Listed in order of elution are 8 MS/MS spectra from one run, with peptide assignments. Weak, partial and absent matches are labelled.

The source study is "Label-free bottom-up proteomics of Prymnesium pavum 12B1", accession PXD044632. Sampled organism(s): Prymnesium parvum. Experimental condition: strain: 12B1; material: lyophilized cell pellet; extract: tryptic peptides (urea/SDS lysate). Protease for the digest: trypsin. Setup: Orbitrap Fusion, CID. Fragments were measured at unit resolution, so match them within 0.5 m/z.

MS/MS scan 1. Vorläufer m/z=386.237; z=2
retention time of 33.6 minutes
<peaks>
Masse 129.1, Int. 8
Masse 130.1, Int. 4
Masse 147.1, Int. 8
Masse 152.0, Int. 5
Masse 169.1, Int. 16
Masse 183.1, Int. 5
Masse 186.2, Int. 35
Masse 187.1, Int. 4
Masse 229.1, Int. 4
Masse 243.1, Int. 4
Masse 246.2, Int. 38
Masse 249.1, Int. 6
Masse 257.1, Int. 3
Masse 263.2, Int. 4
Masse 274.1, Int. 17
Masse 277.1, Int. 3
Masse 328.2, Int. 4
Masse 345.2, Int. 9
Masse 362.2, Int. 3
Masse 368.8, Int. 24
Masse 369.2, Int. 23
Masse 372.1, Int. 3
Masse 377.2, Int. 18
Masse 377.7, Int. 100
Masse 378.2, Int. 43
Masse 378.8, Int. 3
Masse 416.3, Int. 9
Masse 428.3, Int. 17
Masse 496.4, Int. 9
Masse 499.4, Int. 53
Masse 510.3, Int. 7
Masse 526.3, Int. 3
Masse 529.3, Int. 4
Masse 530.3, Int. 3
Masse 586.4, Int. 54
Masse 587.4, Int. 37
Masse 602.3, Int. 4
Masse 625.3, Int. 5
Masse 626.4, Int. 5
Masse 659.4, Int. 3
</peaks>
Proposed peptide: GQGIGIVK
Confidence in the match: highly likely, 85%
Mods: none | Monoisotopic mass: 770.4650 Da
Assignments:
<peaks>
Masse 129.1, Int. 8 "y1-H2O"
Masse 130.1, Int. 4 "unassigned"
Masse 147.1, Int. 8 "y1"
Masse 152.0, Int. 5 "unassigned"
Masse 169.1, Int. 16 "b2-NH3"
Masse 183.1, Int. 5 "unassigned"
Masse 186.2, Int. 35 "b2"
Masse 187.1, Int. 4 "unassigned"
Masse 229.1, Int. 4 "unassigned"
Masse 243.1, Int. 4 "b3"
Masse 246.2, Int. 38 "y2"
Masse 249.1, Int. 6 "unassigned"
Masse 257.1, Int. 3 "unassigned"
Masse 263.2, Int. 4 "unassigned"
Masse 274.1, Int. 17 "unassigned"
Masse 277.1, Int. 3 "unassigned"
Masse 328.2, Int. 4 "a4"
Masse 345.2, Int. 9 "unassigned"
Masse 362.2, Int. 3 "unassigned"
Masse 368.8, Int. 24 "unassigned"
Masse 369.2, Int. 23 "unassigned"
Masse 372.1, Int. 3 "unassigned"
Masse 377.2, Int. 18 "unassigned"
Masse 377.7, Int. 100 "p-H2O²⁺"
Masse 378.2, Int. 43 "unassigned"
Masse 378.8, Int. 3 "unassigned"
Masse 416.3, Int. 9 "y4"
Masse 428.3, Int. 17 "unassigned"
Masse 496.4, Int. 9 "unassigned"
Masse 499.4, Int. 53 "unassigned"
Masse 510.3, Int. 7 "unassigned"
Masse 526.3, Int. 3 "b6"
Masse 529.3, Int. 4 "y5"
Masse 530.3, Int. 3 "unassigned"
Masse 586.4, Int. 54 "y6"
Masse 587.4, Int. 37 "unassigned"
Masse 602.3, Int. 4 "unassigned"
Masse 625.3, Int. 5 "b7"
Masse 626.4, Int. 5 "unassigned"
Masse 659.4, Int. 3 "unassigned"
</peaks>

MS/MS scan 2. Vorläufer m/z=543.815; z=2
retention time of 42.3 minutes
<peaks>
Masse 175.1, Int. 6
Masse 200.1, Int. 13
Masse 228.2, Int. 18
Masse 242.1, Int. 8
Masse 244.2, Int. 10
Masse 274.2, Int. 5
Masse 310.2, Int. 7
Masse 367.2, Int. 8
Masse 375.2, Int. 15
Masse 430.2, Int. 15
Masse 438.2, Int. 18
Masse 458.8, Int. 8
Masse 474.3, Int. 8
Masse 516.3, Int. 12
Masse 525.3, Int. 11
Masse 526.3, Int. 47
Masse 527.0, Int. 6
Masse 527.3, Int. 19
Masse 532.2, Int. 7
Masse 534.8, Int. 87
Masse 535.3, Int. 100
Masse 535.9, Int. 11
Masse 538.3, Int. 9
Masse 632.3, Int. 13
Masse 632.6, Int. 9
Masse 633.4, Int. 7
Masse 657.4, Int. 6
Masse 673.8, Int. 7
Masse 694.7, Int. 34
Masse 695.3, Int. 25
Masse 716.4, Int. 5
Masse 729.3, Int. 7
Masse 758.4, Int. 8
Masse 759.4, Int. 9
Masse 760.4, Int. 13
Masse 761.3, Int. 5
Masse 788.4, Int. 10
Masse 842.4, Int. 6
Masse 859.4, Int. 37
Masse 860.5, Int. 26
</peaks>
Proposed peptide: QVVGASAVTVR
Confidence in the match: almost certain, 98%
Mods: none | Monoisotopic mass: 1085.6193 Da
Assignments:
<peaks>
Masse 175.1, Int. 6 "y1"
Masse 200.1, Int. 13 "a2"
Masse 228.2, Int. 18 "b2"
Masse 242.1, Int. 8 "unassigned"
Masse 244.2, Int. 10 "unassigned"
Masse 274.2, Int. 5 "y2"
Masse 310.2, Int. 7 "b3-NH3"
Masse 367.2, Int. 8 "b4-NH3"
Masse 375.2, Int. 15 "y3"
Masse 430.2, Int. 15 "unassigned"
Masse 438.2, Int. 18 "b5-NH3"
Masse 458.8, Int. 8 "unassigned"
Masse 474.3, Int. 8 "y4"
Masse 516.3, Int. 12 "unassigned"
Masse 525.3, Int. 11 "b6-NH3"
Masse 526.3, Int. 47 "unassigned"
Masse 527.0, Int. 6 "unassigned"
Masse 527.3, Int. 19 "unassigned"
Masse 532.2, Int. 7 "unassigned"
Masse 534.8, Int. 87 "unassigned"
Masse 535.3, Int. 100 "p-H2O²⁺"
Masse 535.9, Int. 11 "unassigned"
Masse 538.3, Int. 9 "unassigned"
Masse 632.3, Int. 13 "y6"
Masse 632.6, Int. 9 "unassigned"
Masse 633.4, Int. 7 "unassigned"
Masse 657.4, Int. 6 "unassigned"
Masse 673.8, Int. 7 "unassigned"
Masse 694.7, Int. 34 "unassigned"
Masse 695.3, Int. 25 "b8-NH3"
Masse 716.4, Int. 5 "unassigned"
Masse 729.3, Int. 7 "unassigned"
Masse 758.4, Int. 8 "unassigned"
Masse 759.4, Int. 9 "unassigned"
Masse 760.4, Int. 13 "y8"
Masse 761.3, Int. 5 "y8 M+1"
Masse 788.4, Int. 10 "unassigned"
Masse 842.4, Int. 6 "y9-NH3"
Masse 859.4, Int. 37 "y9"
Masse 860.5, Int. 26 "y9 M+1"
</peaks>

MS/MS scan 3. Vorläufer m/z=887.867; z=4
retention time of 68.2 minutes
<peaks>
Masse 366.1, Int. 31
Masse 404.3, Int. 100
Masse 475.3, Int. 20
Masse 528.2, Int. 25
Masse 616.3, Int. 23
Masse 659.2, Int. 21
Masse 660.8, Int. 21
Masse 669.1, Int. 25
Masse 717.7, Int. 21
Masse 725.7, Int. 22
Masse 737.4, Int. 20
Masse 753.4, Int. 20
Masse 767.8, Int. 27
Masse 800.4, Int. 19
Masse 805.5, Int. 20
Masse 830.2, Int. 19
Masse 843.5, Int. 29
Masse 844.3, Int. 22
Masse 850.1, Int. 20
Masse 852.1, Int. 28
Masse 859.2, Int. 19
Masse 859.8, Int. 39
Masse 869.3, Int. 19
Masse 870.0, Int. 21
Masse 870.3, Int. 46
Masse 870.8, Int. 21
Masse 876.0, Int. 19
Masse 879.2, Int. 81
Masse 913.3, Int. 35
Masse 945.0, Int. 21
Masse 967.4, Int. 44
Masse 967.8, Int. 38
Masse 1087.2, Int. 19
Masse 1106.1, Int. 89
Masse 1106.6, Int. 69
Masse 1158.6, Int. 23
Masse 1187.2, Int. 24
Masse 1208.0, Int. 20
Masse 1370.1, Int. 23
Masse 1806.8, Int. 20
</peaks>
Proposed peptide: no peptide assigned

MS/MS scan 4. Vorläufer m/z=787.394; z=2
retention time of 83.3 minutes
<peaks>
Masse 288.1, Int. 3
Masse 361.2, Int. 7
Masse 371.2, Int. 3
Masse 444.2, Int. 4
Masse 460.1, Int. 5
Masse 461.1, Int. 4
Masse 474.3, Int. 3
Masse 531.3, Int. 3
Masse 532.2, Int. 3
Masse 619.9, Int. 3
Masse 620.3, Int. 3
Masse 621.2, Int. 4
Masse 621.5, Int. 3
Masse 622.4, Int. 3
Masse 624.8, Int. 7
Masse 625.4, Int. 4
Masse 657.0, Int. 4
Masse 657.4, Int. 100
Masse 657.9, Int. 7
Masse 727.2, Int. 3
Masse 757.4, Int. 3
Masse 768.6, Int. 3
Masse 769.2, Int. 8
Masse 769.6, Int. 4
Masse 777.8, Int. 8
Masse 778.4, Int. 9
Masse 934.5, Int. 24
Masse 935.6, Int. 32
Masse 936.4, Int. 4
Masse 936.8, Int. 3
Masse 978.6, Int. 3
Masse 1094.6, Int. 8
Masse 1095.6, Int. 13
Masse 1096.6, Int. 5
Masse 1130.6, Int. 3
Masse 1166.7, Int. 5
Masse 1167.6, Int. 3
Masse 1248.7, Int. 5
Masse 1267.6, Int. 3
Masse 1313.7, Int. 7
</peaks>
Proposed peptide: none found

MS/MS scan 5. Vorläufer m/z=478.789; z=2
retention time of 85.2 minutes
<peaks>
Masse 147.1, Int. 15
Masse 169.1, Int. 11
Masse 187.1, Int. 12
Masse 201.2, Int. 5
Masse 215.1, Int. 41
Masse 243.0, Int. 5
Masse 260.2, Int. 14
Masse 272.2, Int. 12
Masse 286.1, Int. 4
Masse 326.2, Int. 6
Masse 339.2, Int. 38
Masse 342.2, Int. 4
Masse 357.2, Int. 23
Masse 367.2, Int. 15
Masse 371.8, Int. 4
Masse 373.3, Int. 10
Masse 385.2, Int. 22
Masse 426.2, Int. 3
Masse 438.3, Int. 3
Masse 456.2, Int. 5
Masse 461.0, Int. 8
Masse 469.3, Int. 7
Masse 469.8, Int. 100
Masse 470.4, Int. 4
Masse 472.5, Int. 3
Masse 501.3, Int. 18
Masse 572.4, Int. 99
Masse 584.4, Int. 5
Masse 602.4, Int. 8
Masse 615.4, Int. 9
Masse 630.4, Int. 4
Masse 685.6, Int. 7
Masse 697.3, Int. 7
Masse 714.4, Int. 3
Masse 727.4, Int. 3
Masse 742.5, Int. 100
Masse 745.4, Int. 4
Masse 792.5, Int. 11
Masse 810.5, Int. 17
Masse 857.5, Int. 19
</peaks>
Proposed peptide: VDLGAVAALK
Confidence in the match: more likely than not, 70%
Other contenders: VDGLAVAALK (less likely, 20%)
The order of two neighbouring residues is in doubt.
Assignments under the best match:
<peaks>
Masse 147.1, Int. 15 "y1"
Masse 169.1, Int. 11 "unassigned"
Masse 187.1, Int. 12 "a2"
Masse 201.2, Int. 5 "unassigned"
Masse 215.1, Int. 41 "b2"
Masse 243.0, Int. 5 "unassigned"
Masse 260.2, Int. 14 "y2"
Masse 272.2, Int. 12 "unassigned"
Masse 286.1, Int. 4 "unassigned"
Masse 326.2, Int. 6 "unassigned"
Masse 339.2, Int. 38 "unassigned"
Masse 342.2, Int. 4 "unassigned"
Masse 357.2, Int. 23 "a4"
Masse 367.2, Int. 15 "b4-H2O"
Masse 371.8, Int. 4 "y8²⁺"
Masse 373.3, Int. 10 "unassigned"
Masse 385.2, Int. 22 "b4"
Masse 426.2, Int. 3 "unassigned"
Masse 438.3, Int. 3 "b5-H2O"
Masse 456.2, Int. 5 "b5"
Masse 461.0, Int. 8 "unassigned"
Masse 469.3, Int. 7 "unassigned"
Masse 469.8, Int. 100 "p-H2O²⁺"
Masse 470.4, Int. 4 "unassigned"
Masse 472.5, Int. 3 "unassigned"
Masse 501.3, Int. 18 "y5"
Masse 572.4, Int. 99 "y6"
Masse 584.4, Int. 5 "unassigned"
Masse 602.4, Int. 8 "unassigned"
Masse 615.4, Int. 9 "unassigned"
Masse 630.4, Int. 4 "unassigned"
Masse 685.6, Int. 7 "unassigned"
Masse 697.3, Int. 7 "b8"
Masse 714.4, Int. 3 "unassigned"
Masse 727.4, Int. 3 "unassigned"
Masse 742.5, Int. 100 "y8"
Masse 745.4, Int. 4 "unassigned"
Masse 792.5, Int. 11 "b9-H2O"
Masse 810.5, Int. 17 "b9"
Masse 857.5, Int. 19 "y9"
</peaks>

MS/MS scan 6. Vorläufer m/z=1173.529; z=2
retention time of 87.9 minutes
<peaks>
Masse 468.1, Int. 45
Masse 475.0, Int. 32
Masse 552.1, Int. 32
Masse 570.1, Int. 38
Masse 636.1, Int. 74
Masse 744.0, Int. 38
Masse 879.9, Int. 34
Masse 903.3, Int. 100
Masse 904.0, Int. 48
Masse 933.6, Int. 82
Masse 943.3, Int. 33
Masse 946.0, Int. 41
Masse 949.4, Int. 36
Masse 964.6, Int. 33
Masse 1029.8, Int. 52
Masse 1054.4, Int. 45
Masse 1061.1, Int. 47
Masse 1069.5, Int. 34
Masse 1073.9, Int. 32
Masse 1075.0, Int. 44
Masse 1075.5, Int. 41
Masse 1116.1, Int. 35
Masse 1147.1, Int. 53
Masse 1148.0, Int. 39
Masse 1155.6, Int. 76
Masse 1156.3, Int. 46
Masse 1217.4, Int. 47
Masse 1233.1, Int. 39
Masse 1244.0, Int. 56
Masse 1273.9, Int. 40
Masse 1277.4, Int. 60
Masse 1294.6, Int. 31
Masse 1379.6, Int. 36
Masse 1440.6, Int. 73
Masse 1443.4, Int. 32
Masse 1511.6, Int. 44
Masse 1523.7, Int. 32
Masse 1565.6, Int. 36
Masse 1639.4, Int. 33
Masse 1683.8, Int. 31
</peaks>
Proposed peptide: DQFSQNSVYDNDPTVANIYR
Confidence in the match: highly likely, 85%
Mods: none | Monoisotopic mass: 2345.0560 Da
Assignments:
<peaks>
Masse 468.1, Int. 45 "unassigned"
Masse 475.0, Int. 32 "unassigned"
Masse 552.1, Int. 32 "unassigned"
Masse 570.1, Int. 38 "unassigned"
Masse 636.1, Int. 74 "y5"
Masse 744.0, Int. 38 "unassigned"
Masse 879.9, Int. 34 "unassigned"
Masse 903.3, Int. 100 "unassigned"
Masse 904.0, Int. 48 "unassigned"
Masse 933.6, Int. 82 "y8"
Masse 943.3, Int. 33 "unassigned"
Masse 946.0, Int. 41 "unassigned"
Masse 949.4, Int. 36 "unassigned"
Masse 964.6, Int. 33 "unassigned"
Masse 1029.8, Int. 52 "unassigned"
Masse 1054.4, Int. 45 "unassigned"
Masse 1061.1, Int. 47 "unassigned"
Masse 1069.5, Int. 34 "b9"
Masse 1073.9, Int. 32 "unassigned"
Masse 1075.0, Int. 44 "unassigned"
Masse 1075.5, Int. 41 "unassigned"
Masse 1116.1, Int. 35 "y19²⁺"
Masse 1147.1, Int. 53 "unassigned"
Masse 1148.0, Int. 39 "unassigned"
Masse 1155.6, Int. 76 "unassigned"
Masse 1156.3, Int. 46 "unassigned"
Masse 1217.4, Int. 47 "unassigned"
Masse 1233.1, Int. 39 "unassigned"
Masse 1244.0, Int. 56 "unassigned"
Masse 1273.9, Int. 40 "unassigned"
Masse 1277.4, Int. 60 "y11"
Masse 1294.6, Int. 31 "unassigned"
Masse 1379.6, Int. 36 "unassigned"
Masse 1440.6, Int. 73 "y12"
Masse 1443.4, Int. 32 "unassigned"
Masse 1511.6, Int. 44 "unassigned"
Masse 1523.7, Int. 32 "unassigned"
Masse 1565.6, Int. 36 "unassigned"
Masse 1639.4, Int. 33 "unassigned"
Masse 1683.8, Int. 31 "unassigned"
</peaks>

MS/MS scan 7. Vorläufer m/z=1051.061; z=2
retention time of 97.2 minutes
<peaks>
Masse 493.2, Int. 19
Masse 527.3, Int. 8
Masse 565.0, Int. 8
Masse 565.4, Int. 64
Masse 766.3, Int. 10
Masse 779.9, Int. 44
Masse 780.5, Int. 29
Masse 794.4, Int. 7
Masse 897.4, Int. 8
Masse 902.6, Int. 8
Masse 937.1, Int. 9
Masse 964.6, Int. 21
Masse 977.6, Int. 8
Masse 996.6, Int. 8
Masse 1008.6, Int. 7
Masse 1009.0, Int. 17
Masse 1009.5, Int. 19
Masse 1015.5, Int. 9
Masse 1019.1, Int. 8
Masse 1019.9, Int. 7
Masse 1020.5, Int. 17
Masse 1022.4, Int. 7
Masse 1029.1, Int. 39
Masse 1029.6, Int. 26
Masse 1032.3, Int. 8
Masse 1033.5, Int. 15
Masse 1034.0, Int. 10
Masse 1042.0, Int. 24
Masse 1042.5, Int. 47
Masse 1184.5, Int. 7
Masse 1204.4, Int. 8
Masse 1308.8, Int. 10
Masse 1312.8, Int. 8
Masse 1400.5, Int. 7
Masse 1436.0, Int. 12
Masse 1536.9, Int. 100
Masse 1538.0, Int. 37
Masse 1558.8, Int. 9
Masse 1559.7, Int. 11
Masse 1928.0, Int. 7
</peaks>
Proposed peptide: no peptide assigned

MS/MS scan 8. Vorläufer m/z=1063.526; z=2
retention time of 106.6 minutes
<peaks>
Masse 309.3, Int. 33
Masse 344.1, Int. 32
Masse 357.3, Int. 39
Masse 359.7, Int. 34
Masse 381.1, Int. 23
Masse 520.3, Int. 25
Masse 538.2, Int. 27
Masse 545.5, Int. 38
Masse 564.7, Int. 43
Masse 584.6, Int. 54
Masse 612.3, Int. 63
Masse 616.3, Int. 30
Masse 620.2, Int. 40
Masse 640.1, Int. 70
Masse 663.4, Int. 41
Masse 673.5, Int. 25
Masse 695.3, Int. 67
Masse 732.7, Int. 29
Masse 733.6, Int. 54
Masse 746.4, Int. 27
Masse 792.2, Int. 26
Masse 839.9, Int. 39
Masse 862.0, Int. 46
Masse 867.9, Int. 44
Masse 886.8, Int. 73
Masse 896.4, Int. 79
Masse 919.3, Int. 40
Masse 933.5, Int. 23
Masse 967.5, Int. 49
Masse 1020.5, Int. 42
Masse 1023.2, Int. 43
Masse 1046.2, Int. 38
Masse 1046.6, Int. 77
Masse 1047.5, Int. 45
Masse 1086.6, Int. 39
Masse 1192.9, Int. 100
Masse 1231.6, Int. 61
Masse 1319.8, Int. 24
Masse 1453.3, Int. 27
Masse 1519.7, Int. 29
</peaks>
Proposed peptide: no peptide assigned